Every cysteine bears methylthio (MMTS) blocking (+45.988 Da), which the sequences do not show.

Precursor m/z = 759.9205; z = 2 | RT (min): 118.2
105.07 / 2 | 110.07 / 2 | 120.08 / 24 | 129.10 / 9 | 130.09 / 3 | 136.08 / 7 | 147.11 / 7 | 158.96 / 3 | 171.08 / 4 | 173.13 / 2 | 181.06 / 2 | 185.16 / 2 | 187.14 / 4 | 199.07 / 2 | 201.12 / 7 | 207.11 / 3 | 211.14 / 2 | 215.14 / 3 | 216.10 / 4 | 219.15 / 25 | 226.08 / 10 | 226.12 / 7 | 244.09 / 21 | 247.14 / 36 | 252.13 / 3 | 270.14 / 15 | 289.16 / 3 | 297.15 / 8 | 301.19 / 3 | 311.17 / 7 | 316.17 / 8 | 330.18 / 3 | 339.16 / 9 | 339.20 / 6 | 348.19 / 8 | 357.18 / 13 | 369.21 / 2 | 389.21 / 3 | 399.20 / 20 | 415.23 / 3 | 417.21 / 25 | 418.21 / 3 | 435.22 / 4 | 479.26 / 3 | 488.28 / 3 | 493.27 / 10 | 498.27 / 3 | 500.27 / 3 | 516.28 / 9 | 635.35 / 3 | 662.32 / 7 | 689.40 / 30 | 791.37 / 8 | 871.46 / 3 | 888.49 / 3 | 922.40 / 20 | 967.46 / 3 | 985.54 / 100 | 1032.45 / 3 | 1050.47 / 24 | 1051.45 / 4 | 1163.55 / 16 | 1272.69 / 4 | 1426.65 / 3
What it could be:
- FVTSVPQAPLQGFK, very strong, 99%
Molecular formula: C72H111N17O19
Theoretical neutral mass: 1517.8242 Da
Precursor mass error: +1.5 ppm
Intensity explained: 57%
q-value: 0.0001
Marked peaks: {"immonium F": 120.08, "y1-18": 129.10, "y1-17": 130.09, "y1": 147.11, "internal-VT-28": 173.13, "internal-VT": 201.12, "internal-PL": 211.14, "a2": 219.15, "internal-PQ": 226.12, "b2": 247.14, "internal-PQA": 297.15, "b3-18": 330.18, "internal-PLQ": 339.20, "b3": 348.19, "b4-18": 417.21, "b4": 435.22, "y4": 479.26, "y9^2": 493.27, "b5-18": 516.28, "internal-PQAPLQ": 635.35, "y6": 689.40, "y8-17": 871.46, "y8": 888.49, "y9": 985.54, "y12": 1272.69}

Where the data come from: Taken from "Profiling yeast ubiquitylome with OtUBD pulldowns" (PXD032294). Sample organism: Saccharomyces cerevisiae. The sample: material: whole cell lysate, affinity pulldown eluate; medium: YPD; time: mid-exponential phase. Cleavage enzyme: trypsin. Note that the instrument was Q Exactive.